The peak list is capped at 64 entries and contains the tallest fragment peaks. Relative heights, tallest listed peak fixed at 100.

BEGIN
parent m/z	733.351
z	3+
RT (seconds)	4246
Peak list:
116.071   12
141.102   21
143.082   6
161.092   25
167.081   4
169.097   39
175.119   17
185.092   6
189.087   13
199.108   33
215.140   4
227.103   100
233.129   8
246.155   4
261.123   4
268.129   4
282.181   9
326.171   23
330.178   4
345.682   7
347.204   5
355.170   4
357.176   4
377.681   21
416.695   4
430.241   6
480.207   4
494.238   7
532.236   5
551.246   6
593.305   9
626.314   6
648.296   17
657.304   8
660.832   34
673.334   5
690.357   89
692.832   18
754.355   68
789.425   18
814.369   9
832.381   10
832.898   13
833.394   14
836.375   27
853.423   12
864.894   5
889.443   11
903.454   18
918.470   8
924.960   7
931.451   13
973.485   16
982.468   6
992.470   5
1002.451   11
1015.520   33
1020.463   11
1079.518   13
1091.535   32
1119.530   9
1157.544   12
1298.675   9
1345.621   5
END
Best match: TSPALTQDPSVPEVPYM(ox)TAR, carrying a sodium ion in place of a proton (+21.982 Da) at an undetermined site (confidence 90%)
Peak annotations: 161.092 -> a2 | 175.119 -> y1 | 189.087 -> b2 | 246.155 -> y2 | 268.129 -> b3-H2O | 282.181 -> PAL internal | 326.171 -> VPE internal | 330.178 -> y3-NH3 | 345.682 -> y6-CH4SO++ | 347.204 -> y3 | 357.176 -> b4 | 377.681 -> y6++ | 430.241 -> y4-CH4SO | 480.207 -> LTQD(na) internal | 494.238 -> y4 | 593.305 -> y5-CH4SO | 648.296 -> PALTQD(na) internal | 657.304 -> y5 | 673.334 -> y12-NH3++ | 690.357 -> y6-CH4SO | 754.355 -> y6 | 789.425 -> y7-CH4SO | 814.369 -> y14++ | 832.898 -> y15-CH4SO++ | 833.394 -> y15-CH4SO++ 13C | 836.375 -> b8 | 853.423 -> y7 | 864.894 -> y15++ | 918.470 -> y8-CH4SO | 982.468 -> y8 | 992.470 -> a10 | 1002.451 -> b10-H2O | 1015.520 -> y9-CH4SO | 1020.463 -> b10 | 1079.518 -> y9 | 1091.535 -> a11 | 1119.530 -> b11 | 1298.675 -> y12-CH4SO | 1345.621 -> b13

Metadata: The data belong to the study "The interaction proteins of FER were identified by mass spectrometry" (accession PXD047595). Source species: Arabidopsis thaliana. Sample conditions: genotype: FER-GFP transgenic; treatment: FER-GFP pull-down. Digestion enzyme: trypsin. Mass spectrometer: Q Exactive Plus. Fragmentation method: HCD.